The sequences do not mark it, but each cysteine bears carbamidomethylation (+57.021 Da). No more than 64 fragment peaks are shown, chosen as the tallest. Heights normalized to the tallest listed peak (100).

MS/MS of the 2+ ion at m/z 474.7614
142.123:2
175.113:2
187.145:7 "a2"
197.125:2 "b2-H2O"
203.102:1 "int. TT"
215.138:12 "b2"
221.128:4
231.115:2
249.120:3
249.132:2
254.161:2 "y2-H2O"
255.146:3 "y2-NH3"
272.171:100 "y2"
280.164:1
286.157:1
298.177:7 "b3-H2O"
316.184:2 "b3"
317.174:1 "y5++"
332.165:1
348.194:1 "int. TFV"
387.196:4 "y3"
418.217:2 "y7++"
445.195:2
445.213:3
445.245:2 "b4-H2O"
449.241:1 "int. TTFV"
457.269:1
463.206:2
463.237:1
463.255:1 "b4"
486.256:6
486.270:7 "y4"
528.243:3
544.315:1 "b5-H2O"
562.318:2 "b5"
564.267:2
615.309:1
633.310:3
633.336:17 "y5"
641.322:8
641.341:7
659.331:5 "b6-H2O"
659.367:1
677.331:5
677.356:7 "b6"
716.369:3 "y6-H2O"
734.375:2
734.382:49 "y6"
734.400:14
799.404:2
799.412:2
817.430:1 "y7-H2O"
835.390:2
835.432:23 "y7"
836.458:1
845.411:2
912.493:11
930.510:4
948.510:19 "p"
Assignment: ITTFVDPR (prob. 0.99)
Matched intensity: 73% | Taxon: Fasciola hepatica | Residues the ladder does not order: P7-R8

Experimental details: Material from Fasciola hepatica was analysed. Extracellular vesicles from 5 h adult worm excretory-secretory culture, concentrated by gravity flow dialysis (1000 kDa) and 0.2 µm filtered; in-solution trypsin digestion, C18 stage tip, nanoLC-ESI-MS/MS on Orbitrap Fusion, Mascot/Scaffold search. The peptides result from digestion with trypsin.